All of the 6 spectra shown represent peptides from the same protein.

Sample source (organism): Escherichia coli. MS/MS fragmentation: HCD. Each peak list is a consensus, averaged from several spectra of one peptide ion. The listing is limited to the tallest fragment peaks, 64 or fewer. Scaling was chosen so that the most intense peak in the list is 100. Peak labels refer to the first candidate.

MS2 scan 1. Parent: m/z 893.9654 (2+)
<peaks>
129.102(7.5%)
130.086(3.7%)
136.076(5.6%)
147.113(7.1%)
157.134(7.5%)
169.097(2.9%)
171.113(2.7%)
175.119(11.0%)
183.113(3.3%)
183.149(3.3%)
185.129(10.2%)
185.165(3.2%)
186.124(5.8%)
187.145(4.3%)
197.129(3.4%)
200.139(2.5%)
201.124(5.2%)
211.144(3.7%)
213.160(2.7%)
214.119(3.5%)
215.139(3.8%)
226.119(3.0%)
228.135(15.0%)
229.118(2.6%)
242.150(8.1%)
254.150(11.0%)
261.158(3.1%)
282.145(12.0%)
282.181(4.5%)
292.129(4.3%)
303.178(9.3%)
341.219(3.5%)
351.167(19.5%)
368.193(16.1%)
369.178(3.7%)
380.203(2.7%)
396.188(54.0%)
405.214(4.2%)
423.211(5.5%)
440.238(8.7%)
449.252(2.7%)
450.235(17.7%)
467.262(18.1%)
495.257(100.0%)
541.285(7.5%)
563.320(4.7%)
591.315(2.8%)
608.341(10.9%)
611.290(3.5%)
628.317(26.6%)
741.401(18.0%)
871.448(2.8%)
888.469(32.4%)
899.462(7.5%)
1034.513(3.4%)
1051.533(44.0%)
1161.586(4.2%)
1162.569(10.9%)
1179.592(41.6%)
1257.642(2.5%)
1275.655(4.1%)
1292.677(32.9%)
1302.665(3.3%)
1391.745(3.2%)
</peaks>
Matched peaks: 175.119: y_1 | 303.178: y_3 | 440.238: y_4 | 541.285: y_5 | 628.317: y_6 | 741.401: y_7 | 888.469: y_8 | 1051.533: y_9 | 1179.592: y_10 | 1292.677: y_11 | 1391.745: y_12 | 282.145: b_3 | 396.188: b_4 | 495.257: b_5 | 608.341: b_6 | 899.462: b_8 | 423.211: y_4-NH3 | 611.290: y_6-NH3 | 871.448: y_8-NH3 | 1034.513: y_9-NH3 | 1161.586: y_10-H2O | 1162.569: y_10-NH3 | 1275.655: y_11-NH3 | 591.315: b_6-NH3 | 254.150: a_3 | 368.193: a_4 | 467.262: a_5 | 171.113: int(GL) | 183.113: int(IS-H2O) | 185.165: int(VL-CO) | 186.124: int(NV-CO) | 200.139: int(LN-CO) | 201.124: int(IS) | 213.160: int(VL) | 214.119: int(NV) | 228.135: int(LN) | 242.150: int(LQ) | 261.158: int(FI) | 292.129: int(QY) | 341.219: int(VLQ) | 405.214: int(LQY) | 136.076: imm(Y)
Proposed peptide: E[Glu->pyro-Glu]GLNVLQYFISTHGAR
Estimated confidence: 0.99
Competing matches: none

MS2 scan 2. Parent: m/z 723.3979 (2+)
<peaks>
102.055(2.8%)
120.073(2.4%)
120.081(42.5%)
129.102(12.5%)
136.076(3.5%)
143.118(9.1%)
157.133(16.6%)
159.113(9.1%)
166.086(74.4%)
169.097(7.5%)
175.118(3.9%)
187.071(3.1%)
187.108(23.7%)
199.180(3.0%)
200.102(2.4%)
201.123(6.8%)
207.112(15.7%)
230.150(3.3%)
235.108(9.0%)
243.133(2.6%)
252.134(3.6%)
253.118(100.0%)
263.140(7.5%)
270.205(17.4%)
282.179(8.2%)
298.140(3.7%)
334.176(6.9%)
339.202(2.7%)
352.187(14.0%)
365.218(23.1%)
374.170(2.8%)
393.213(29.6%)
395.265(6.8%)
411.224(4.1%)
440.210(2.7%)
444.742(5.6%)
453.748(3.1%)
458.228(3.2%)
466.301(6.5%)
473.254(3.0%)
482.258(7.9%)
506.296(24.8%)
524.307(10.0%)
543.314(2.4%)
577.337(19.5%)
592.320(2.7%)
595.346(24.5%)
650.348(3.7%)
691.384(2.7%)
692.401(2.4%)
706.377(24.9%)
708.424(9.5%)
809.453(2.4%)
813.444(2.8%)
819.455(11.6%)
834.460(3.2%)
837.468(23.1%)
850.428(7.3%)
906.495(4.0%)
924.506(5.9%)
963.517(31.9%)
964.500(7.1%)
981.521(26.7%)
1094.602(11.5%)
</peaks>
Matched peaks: 166.086: y_1 | 253.118: y_2 | 352.187: y_3 | 298.140: b_3 | 411.224: b_4 | 524.307: b_5 | 595.346: b_6 | 837.468: b_8 | 924.506: b_9 | 981.521: b_10 | 1094.602: b_11 | 235.108: y_2-H2O | 334.176: y_3-H2O | 393.213: b_4-H2O | 506.296: b_5-H2O | 577.337: b_6-H2O | 706.377: b_7-H2O | 819.455: b_8-H2O | 906.495: b_9-H2O | 963.517: b_10-H2O | 102.055: a_1 | 159.113: int(VS-CO) | 169.097: int(PA) | 187.108: int(VS) | 201.123: int(IS) | 243.133: int(EI) | 282.179: int(PAI) | 395.265: int(PAIL) | 466.301: int(PAILA) | 120.081: imm(F)
Proposed peptide: EPAILAEISGIVSF
Estimated confidence: 0.99
Competing matches: none

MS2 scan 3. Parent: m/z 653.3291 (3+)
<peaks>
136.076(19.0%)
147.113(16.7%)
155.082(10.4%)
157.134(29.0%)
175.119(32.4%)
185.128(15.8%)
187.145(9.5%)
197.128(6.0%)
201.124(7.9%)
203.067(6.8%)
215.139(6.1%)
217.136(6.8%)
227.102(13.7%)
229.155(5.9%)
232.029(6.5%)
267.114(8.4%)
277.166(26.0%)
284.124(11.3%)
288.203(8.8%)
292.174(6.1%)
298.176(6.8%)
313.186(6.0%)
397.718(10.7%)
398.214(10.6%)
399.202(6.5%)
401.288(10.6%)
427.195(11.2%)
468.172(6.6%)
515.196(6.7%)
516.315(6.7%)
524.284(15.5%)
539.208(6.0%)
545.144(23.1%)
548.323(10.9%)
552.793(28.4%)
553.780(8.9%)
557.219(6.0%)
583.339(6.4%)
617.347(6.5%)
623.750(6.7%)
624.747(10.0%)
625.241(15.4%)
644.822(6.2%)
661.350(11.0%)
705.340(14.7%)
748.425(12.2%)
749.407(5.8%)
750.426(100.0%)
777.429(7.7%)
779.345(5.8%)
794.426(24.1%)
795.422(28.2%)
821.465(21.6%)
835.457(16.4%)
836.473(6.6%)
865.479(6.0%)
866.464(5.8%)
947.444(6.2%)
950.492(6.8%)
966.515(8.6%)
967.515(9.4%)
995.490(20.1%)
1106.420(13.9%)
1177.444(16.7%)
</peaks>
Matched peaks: 175.119: y_1 | 288.203: y_2 | 401.288: y_3 | 516.315: y_4 | 750.426: y_6 | 821.465: y_7 | 524.284: y_9^2 | 552.793: y_10^2 | 779.345: b_15^2 | 644.822: y_12-H2O^2 | 284.124: int(GPE)
Proposed peptide: E[Glu->pyro-Glu]RGDVISDGPEAPHDILR
Estimated confidence: 0.99
Competing matches: none

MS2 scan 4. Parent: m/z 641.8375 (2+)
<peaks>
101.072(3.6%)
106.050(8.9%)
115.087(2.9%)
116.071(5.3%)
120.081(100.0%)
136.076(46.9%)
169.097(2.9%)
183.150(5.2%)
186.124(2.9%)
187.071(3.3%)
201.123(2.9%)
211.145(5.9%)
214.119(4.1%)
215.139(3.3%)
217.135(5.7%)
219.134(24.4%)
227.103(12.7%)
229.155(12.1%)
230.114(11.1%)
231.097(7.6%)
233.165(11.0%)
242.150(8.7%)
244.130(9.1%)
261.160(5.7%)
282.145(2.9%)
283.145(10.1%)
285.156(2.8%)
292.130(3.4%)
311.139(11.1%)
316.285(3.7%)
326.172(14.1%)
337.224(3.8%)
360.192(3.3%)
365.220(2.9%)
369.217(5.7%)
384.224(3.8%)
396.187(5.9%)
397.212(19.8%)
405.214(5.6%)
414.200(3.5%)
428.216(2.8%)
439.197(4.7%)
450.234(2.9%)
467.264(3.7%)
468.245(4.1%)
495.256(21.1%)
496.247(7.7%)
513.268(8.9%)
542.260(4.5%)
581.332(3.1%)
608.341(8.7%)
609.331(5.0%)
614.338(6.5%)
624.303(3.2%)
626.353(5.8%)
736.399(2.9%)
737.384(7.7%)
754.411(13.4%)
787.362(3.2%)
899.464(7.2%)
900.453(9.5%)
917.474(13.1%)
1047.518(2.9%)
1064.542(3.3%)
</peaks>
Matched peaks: 106.050: y_1 | 219.134: y_2 | 187.071: b_2 | 414.200: b_4 | 513.268: b_5 | 626.353: b_6 | 754.411: b_7 | 917.474: b_8 | 1064.542: b_9 | 201.123: y_2-H2O | 282.145: b_3-H2O | 396.187: b_4-H2O | 495.256: b_5-H2O | 608.341: b_6-H2O | 609.331: b_6-NH3 | 736.399: b_7-H2O | 737.384: b_7-NH3 | 899.464: b_8-H2O | 900.453: b_8-NH3 | 1047.518: b_9-NH3 | 186.124: int(NV-CO) | 214.119: int(NV) | 233.165: int(FI-CO) | 242.150: int(LQ) | 261.160: int(FI) | 283.145: int(YF-CO) | 285.156: int(GLN) | 292.130: int(QY) | 311.139: int(YF) | 384.224: int(GLNV) | 405.214: int(LQY) | 439.197: int(QYF) | 101.072: imm(Q) | 120.081: imm(F) | 136.076: imm(Y)
Proposed peptide: EGLNVLQYFIS
Estimated confidence: 0.99
Competing matches: none

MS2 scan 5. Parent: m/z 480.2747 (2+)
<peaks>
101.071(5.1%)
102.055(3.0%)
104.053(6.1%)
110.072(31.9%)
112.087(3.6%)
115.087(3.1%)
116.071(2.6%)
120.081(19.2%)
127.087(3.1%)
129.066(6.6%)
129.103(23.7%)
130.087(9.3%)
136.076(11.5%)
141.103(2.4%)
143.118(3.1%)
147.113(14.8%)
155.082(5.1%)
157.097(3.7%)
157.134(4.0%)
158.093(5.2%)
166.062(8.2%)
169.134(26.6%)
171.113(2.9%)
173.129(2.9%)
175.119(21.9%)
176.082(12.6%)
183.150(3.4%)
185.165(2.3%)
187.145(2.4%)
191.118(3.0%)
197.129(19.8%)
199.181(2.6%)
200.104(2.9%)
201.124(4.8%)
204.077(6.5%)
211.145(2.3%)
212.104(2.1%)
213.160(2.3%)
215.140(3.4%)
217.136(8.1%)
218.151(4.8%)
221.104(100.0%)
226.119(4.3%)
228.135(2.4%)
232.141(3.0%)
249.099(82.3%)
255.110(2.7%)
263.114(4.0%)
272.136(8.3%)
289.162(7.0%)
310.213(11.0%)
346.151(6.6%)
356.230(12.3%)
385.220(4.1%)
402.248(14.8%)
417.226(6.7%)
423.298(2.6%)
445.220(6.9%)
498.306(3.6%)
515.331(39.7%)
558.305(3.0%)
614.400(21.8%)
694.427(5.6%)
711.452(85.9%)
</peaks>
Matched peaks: 175.119: y_1 | 289.162: y_2 | 402.248: y_3 | 515.331: y_4 | 614.400: y_5 | 711.452: y_6 | 356.230: y_6^2 | 249.099: b_2 | 346.151: b_3 | 445.220: b_4 | 558.305: b_5 | 158.093: y_1-NH3 | 272.136: y_2-NH3 | 385.220: y_3-NH3 | 498.306: y_4-NH3 | 694.427: y_6-NH3 | 221.104: a_2 | 417.226: a_4 | 169.134: int(PV-CO) | 185.165: int(VL-CO) | 197.129: int(PV) | 213.160: int(VL) | 228.135: int(LN) | 310.213: int(PVL) | 423.298: int(PVLL) | 110.072: imm(H) | 112.087: imm(R-NH3)
Proposed peptide: E[Glu->pyro-Glu]HPVLLNR
Estimated confidence: 0.99
Competing matches: none

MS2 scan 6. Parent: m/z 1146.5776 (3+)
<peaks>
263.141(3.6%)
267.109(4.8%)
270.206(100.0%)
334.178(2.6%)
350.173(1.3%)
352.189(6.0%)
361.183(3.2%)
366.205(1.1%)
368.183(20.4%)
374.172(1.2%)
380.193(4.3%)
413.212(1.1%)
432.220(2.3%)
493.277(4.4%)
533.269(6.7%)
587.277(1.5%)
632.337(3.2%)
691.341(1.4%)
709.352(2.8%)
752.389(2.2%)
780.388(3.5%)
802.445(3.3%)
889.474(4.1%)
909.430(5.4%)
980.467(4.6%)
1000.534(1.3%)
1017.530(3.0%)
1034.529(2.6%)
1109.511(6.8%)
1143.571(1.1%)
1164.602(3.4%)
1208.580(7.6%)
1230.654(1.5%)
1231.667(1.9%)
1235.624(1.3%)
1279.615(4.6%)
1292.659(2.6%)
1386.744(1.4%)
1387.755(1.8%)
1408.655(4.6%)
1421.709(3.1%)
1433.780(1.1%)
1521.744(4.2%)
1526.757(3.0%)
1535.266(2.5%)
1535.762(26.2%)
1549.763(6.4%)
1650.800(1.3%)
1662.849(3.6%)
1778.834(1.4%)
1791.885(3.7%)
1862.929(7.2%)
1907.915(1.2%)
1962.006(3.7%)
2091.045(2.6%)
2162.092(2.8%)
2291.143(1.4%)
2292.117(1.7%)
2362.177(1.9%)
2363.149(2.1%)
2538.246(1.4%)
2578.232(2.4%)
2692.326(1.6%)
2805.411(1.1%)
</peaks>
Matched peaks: 361.183: y_3 | 432.220: y_4 | 533.269: y_5 | 632.337: y_6 | 802.445: y_8 | 889.474: y_9 | 1017.530: y_10 | 1164.602: y_11 | 1292.659: y_12 | 1421.709: y_13 | 1549.763: y_14 | 1662.849: y_15 | 1791.885: y_16 | 1862.929: y_17 | 1962.006: y_18 | 2091.045: y_19 | 2162.092: y_20 | 2291.143: y_21 | 2362.177: y_22 | 2578.232: y_24 | 1535.762: y_28^2 | 1526.757: y_28-H2O^2 | 380.193: int(HEI) | 493.277: int(HEII) | 2292.117: y_21 isotope | 2363.149: y_22 isotope
Proposed peptide: E[Glu->pyro-Glu]KKHEIISEAEAEVAEIQEQFQSGLVTAGER
Estimated confidence: 0.99
Competing matches: none

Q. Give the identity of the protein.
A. DNA-directed RNA polymerase subunit beta' (rpoC, P0A8T7).

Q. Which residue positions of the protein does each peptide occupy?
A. EHPVLLNR (418-425), EKKHEIISEAEAEVAEIQEQFQSGLVTAGER (648-678), EGLNVLQYFIS (765-775), EGLNVLQYFISTHGAR (765-780), EPAILAEISGIVSF (1152-1165), ERGDVISDGPEAPHDILR (1205-1222).

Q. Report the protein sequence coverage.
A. Residue count: 87 covered of 1407 total (6%).